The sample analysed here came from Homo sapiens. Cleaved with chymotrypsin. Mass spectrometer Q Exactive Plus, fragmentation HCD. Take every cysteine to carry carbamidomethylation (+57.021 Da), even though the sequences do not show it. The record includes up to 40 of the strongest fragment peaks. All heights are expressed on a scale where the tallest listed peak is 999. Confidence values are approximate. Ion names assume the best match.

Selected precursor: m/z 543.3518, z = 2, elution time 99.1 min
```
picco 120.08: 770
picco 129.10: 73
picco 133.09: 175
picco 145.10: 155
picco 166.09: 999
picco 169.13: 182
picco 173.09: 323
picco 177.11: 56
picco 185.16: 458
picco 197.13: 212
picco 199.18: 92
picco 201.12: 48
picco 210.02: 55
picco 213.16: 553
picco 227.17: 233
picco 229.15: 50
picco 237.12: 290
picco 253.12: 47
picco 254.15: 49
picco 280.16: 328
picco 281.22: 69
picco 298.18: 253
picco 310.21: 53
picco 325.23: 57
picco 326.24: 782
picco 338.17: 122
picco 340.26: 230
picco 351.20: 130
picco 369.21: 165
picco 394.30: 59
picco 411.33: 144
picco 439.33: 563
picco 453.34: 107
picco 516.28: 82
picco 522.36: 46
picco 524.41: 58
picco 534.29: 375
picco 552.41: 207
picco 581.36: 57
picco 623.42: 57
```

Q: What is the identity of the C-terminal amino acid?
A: Phenylalanine (F)

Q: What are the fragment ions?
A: y1 +F (166.09); y2 +A (237.12); y3 +T (338.17); y5 +PV (534.29); b2 +VL (213.16); b3 +L (326.24); b4 +L (439.33); b5 +I (552.41); y5-H2O (516.28); a2 (185.16); a4 (411.33); a5 (524.41); internal TA-CO (145.10); internal PV-CO (169.13); internal TA (173.09); internal PV (197.13); internal LL-CO (199.18); internal VT (201.12); internal LL (227.17); internal PVT-H2O (280.16); internal PVT (298.18); internal IPV (310.21); internal LLL (340.26); internal PVTA (369.21); internal LLLI (453.34); imm(F) (120.08)

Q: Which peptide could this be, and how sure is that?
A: VLLLIPVTAF
Conf.: almost certain
Close rivals: none

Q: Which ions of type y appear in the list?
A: y1, y2, y3 and y5.

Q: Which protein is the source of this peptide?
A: Surfeit locus protein 1 (SURF1, Q15526), residues 65 to 74.